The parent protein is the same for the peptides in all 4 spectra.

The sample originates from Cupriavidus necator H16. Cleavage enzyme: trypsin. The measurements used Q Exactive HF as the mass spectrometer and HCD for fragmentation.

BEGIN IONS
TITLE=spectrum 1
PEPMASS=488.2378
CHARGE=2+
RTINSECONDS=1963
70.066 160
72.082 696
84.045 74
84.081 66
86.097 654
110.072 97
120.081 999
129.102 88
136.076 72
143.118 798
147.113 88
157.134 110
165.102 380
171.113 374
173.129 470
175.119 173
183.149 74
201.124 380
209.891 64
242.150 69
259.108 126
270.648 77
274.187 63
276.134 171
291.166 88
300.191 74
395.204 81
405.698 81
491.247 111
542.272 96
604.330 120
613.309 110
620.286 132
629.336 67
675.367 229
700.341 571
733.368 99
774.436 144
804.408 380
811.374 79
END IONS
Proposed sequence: FQSAFGYR [high, 99%]
Marked peaks: 84.045 immonium Q-17, 120.081 immonium F, 136.076 immonium Y, 175.119 y1, 259.108 b2-17, 276.134 b2, 395.204 y3, 405.698 y7-18^2, 542.272 y4, 613.309 y5, 620.286 b6-18, 700.341 y6, 811.374 y7-17

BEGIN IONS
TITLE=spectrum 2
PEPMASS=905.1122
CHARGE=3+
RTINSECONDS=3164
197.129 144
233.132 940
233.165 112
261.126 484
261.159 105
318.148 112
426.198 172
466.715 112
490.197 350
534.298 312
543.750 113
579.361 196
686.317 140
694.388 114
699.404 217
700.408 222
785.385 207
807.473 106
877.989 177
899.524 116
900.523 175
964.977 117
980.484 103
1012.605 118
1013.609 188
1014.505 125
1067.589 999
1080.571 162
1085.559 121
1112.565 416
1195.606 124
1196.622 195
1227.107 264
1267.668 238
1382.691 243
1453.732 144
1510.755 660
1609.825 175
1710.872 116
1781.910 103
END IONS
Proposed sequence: M(ox)LGGDPVVM(ox)ATVGADAEPYLDYLRK [high, 99%]
Marked peaks: 197.129 b2-64, 233.132 a2, 261.126 b2, 318.148 b3, 426.198 b5-64, 490.197 b5, 534.298 y8^2, 579.361 y4, 686.317 b7, 694.388 y5, 785.385 b8, 807.473 y6, 964.977 y17^2, 1014.505 y18^2, 1067.589 y8, 1080.571 y20-64^2, 1112.565 y20^2, 1196.622 y9, 1227.107 y23^2, 1267.668 y10, 1382.691 y11, 1453.732 y12, 1510.755 y13, 1609.825 y14, 1710.872 y15, 1781.910 y16

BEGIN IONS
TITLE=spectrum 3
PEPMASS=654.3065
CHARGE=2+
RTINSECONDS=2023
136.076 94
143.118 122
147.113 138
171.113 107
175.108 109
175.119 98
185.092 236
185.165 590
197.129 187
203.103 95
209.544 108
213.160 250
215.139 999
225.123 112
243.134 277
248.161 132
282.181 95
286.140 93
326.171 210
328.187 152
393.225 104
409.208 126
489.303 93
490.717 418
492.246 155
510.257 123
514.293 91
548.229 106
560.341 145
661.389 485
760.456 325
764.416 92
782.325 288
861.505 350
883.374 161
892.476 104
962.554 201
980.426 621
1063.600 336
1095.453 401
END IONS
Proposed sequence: IVDPTGC(cam)GDAFR [high, 99%]
Marked peaks: 175.119 y1, 185.165 a2, 213.160 b2, 328.187 b3, 393.225 y3, 490.717 y9^2, 548.229 y10^2, 782.325 y7, 883.374 y8, 980.426 y9, 1095.453 y10
Probably co-isolated: EITTTVTAQITK, 2+, precursor 653.37. Ions: 147.113 y1, 243.134 b2, 248.161 y2, 489.303 y4, 560.341 y5, 661.389 y6, 760.456 y7, 861.505 y8, 962.554 y9, 1063.600 y10

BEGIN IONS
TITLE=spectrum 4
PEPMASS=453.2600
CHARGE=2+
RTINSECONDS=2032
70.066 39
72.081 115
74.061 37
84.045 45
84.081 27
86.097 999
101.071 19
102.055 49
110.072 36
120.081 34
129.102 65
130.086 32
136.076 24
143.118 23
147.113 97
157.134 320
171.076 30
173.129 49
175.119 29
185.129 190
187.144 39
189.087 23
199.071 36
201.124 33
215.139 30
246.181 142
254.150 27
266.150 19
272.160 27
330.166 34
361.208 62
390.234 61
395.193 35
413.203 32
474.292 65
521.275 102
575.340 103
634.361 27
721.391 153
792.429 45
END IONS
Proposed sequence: LASLMGSVK [high, 99%]
Marked peaks: 72.081 immonium V, 84.081 immonium K-17, 86.097 immonium L/I, 129.102 y1-18, 130.086 y1-17, 147.113 y1, 157.134 a2, 173.129 internal SL-28, 185.129 b2, 201.124 internal SL, 246.181 y2, 254.150 b3-18, 272.160 b3, 390.234 y4, 521.275 y5, 634.361 y6, 721.391 y7, 792.429 y8

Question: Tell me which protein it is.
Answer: Carbohydrate kinase family protein (H16_A3176, Q0K6X0).

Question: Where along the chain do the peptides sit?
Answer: MLGGDPVVMATVGADAEPYLDYLRK (59-83), IVDPTGCGDAFR (248-259), LASLMGSVK (278-286), FQSAFGYR (306-313).

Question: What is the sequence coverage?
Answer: 54/315 residues (17%).